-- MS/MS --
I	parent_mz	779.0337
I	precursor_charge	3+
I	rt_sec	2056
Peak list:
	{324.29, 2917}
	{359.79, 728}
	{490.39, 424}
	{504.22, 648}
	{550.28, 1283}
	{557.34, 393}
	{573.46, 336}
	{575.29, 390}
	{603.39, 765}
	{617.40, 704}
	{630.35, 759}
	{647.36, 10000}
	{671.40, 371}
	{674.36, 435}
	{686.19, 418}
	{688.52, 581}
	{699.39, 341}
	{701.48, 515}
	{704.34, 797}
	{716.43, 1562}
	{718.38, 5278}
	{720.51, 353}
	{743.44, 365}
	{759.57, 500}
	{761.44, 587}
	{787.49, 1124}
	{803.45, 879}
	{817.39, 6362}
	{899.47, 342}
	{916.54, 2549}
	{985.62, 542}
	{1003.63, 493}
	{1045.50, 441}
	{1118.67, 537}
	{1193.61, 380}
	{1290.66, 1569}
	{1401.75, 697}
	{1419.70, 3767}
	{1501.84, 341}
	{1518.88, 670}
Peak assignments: 647.36 y(6)+, 817.39 y(8)+, 718.38 y(7)+, 1419.70 y(14)+ or b(13)+, 324.29 y(6)++, 916.54 y(9)+ or b(8)+, 1290.66 b(12)+, 716.43 b(6)+, 550.28 y(5)+, 787.49 b(7)+, 630.35 y(6)-NH3+, 359.79 y(7)++, 617.40 b(5)+, 1518.88 b(14)+, 688.52 a(6)+, 985.62 b(9)-H2O+, 1118.67 b(10)+, 1003.63 b(9)+, 1045.50 y(10)+, 699.39 b(6)-NH3+
Peptide matches:
* ILFDQVAESDGDEVVAPGASC(cam)R (99%)
Modified residues: carbamidomethylation on C21; Formula: C98H155N27O37S; Monoisotopic mass: 2334.0798 Da; Cleavages seen: 10 of 21; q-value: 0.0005; Precursor neutral mass: 2334.079 Da; Residues the ladder does not order: I1-Q5, E8-S9, G11-D12, E13-V14, G18-R22

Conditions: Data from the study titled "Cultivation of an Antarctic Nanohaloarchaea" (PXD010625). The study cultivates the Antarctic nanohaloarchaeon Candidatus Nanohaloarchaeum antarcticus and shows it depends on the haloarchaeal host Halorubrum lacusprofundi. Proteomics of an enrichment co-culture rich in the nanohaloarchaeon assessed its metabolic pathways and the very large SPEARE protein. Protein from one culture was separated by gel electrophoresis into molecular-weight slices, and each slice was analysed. The sample: run type: fraction series; organism: Candidatus Nanohaloarchaeum antarcticus with Halorubrum lacusprofundi (enrichment co-culture); material: cells (whole cell protein extract); extract: SDS-PAGE gel slice, in-gel trypsin digest; fraction: gel slice 175-315 kDa. Protein digestion was performed with trypsin. Spectra from Orbitrap Fusion Lumos. Fragment masses are of low resolution, good to about 0.5 m/z.